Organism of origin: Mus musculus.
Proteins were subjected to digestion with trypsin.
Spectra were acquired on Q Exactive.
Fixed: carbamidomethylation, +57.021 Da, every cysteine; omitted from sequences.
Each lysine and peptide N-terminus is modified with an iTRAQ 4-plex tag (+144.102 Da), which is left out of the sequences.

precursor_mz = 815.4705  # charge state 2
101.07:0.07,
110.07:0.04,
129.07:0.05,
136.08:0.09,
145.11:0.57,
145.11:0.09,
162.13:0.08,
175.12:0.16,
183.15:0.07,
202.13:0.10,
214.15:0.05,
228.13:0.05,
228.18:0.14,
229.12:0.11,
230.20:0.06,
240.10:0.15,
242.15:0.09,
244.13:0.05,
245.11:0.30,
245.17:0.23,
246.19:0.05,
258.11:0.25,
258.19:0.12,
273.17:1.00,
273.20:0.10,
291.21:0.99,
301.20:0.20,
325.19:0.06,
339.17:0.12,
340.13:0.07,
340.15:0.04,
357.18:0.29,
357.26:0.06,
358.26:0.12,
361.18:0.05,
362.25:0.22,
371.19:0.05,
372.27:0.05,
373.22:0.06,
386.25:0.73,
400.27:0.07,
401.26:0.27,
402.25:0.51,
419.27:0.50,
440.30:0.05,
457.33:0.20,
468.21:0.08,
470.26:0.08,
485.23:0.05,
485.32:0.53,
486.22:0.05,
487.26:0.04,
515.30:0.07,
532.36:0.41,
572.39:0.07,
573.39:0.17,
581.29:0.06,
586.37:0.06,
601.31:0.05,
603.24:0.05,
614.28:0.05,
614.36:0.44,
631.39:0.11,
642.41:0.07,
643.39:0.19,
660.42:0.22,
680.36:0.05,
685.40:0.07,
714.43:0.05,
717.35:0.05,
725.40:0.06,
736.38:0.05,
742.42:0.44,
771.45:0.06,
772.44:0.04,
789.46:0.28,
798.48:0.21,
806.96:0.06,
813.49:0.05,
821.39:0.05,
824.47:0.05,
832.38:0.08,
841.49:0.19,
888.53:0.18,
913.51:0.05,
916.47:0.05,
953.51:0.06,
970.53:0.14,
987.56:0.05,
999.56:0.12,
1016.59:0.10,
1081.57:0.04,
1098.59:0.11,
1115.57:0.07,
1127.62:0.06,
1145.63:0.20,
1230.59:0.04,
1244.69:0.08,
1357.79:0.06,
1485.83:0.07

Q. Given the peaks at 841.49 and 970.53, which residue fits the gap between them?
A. Between the peaks lies a gap of 129.04, matching glutamate (E), for which the residue mass is 129.04.

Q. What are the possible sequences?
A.
1. QLVEQVEQIQK (confidence 99%)

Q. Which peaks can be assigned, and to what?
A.
* 291.21 = y1
* 419.27 = y2
* 532.36 = y3
* 660.42 = y4
* 789.46 = y5
* 888.53 = y6
* 1016.59 = y7
* 1145.63 = y8
* 1244.69 = y9
* 1357.79 = y10
* 273.17 = b1
* 386.25 = b2
* 485.32 = b3
* 614.36 = b4
* 742.42 = b5
* 841.49 = b6
* 970.53 = b7
* 1098.59 = b8
* 273.20 = y1-18
* 401.26 = y2-18
* 402.25 = y2-17
* 642.41 = y4-18
* 643.39 = y4-17
* 771.45 = y5-18
* 772.44 = y5-17
* 999.56 = y7-17
* 1127.62 = y8-18
* 725.40 = b5-17
* 824.47 = b6-17
* 953.51 = b7-17
* 1081.57 = b8-17
* 245.17 = a1
* 358.26 = a2
* 457.33 = a3
* 586.37 = a4
* 714.43 = a5
* 813.49 = a6
* 806.96 = precursor-17^2+
* 214.15 = int. QI-28
* 228.13 = int. QV
* 229.12 = int. VE
* 240.10 = int. EQ-18
* 242.15 = int. QI
* 258.11 = int. EQ
* 339.17 = int. VEQ-18
* 357.18 = int. VEQ
* 371.19 = int. EQI
* 470.26 = int. LVEQ
* 485.23 = int. QVEQ
* 486.22 = int. EQVE
* 101.07 = immonium Q
* 145.11 = intact tag